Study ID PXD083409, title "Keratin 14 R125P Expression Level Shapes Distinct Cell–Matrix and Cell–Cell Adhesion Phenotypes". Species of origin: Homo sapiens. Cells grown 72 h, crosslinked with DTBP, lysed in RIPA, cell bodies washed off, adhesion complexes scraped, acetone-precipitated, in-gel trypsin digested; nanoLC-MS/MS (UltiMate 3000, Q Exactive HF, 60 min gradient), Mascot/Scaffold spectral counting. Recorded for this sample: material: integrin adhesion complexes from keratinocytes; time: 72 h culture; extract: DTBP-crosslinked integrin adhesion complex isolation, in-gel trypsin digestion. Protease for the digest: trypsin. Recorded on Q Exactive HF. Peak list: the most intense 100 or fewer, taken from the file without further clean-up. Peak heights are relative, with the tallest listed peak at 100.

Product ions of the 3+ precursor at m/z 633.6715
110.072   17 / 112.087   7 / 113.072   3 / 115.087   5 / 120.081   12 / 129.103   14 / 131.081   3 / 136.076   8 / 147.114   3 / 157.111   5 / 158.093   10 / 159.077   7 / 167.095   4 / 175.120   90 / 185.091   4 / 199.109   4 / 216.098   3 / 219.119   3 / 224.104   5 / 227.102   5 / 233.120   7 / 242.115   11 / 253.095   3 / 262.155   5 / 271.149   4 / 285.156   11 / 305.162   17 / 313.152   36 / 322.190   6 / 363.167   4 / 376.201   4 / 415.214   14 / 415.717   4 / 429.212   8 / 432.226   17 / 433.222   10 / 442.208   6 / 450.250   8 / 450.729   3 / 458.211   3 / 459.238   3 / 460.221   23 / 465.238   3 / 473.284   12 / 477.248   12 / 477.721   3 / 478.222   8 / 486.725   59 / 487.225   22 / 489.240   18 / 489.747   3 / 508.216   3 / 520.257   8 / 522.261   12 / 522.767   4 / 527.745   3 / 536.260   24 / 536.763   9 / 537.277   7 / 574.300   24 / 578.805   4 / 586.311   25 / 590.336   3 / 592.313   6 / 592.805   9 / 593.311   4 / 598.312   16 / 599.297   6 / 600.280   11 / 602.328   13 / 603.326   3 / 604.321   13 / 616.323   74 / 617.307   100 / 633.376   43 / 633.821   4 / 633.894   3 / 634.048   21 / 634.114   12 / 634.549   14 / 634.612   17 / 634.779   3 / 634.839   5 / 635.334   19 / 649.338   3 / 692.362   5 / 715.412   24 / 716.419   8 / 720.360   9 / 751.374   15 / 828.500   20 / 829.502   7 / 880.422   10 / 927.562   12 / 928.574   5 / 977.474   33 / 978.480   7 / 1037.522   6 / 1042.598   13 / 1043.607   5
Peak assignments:
110.07: Imm-H
112.09: Imm-R-NH3
157.11: y1-H2O
158.09: y1-NH3
175.12: y1
233.12: b4²⁺
271.15: b3
429.21: b8²⁺
465.24: b4
473.28: y5
477.72: b9-H2O²⁺
486.73: b9²⁺
487.23: b9²⁺ isotope
508.22: int. PSAHD
527.75: b10-NH3²⁺
536.26: b10²⁺
536.76: b10²⁺ isotope
590.34: y11²⁺
592.81: b11²⁺
593.31: b11²⁺ isotope
602.33: y6
603.33: y6 isotope
649.34: b12²⁺
692.36: a7
715.41: y7
716.42: y7 isotope
720.36: b7
828.50: y8
829.50: y8 isotope
927.56: y9
928.57: y9 isotope
1042.60: y10
1043.61: y10 isotope
Call: GGRH[+57.0215]PSAHDVILEGAGLR
Probability correct: 85%
Modified residues: carbamidomethylation on H4 | Formula: C80H131N29O25 | Calculated monoisotopic mass: 1897.9871 Da | Precursor error: +2.9 ppm | Share of listed intensity explained: 34% | Cleavages seen: 10 of 17 | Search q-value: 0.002 | Protein's organism: Homo sapiens | Order not fixed by the main ion series: G1-R3, P5-A7, G14-L17